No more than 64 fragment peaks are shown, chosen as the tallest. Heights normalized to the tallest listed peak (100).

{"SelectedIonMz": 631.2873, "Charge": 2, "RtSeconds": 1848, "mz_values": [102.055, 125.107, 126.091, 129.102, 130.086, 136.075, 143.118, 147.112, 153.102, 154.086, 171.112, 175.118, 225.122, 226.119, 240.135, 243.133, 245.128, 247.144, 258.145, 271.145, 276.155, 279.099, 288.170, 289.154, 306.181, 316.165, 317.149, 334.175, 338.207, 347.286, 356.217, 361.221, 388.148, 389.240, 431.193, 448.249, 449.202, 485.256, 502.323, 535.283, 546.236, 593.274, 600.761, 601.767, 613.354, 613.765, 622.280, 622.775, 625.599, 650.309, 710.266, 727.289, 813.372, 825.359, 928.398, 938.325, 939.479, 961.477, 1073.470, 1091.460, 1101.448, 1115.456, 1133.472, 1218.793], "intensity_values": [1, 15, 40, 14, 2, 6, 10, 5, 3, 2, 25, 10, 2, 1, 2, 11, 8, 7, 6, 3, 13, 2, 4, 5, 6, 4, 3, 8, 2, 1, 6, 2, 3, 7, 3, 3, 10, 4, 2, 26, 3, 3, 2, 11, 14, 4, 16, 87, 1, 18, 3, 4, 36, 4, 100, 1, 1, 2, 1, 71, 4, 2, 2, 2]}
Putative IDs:
* [+42.0106]-KYDYDSSSVR [confident]
Modifications: acetylation on the N-terminus
Calculated mass: 1260.5622 Da
Precursor error: -1.7 ppm
Matched intensity: 67%
Bonds covered: 8 of 9
Residues the ladder does not order: S8-V9
Marked peaks: immonium Y 136.075; a1 143.118; b1 171.112; y1 175.118; internal YD 279.099; a2 306.181; b2-H2O 316.165; b2-NH3 317.149; b2 334.175; y3 361.221; b3-H2O 431.193; y4 448.249; b3 449.202; y5 535.283; y9^2+ 546.236; precursor-H2O^2+ 622.280; precursor-NH3^2+ 622.775; y6 650.309; b5-NH3 710.266; b5 727.289; y7 813.372; y8 928.398; y9 1091.460

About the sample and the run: The sample comes from Homo sapiens. Proteins were cut into peptides with trypsin. The fragments were produced by HCD.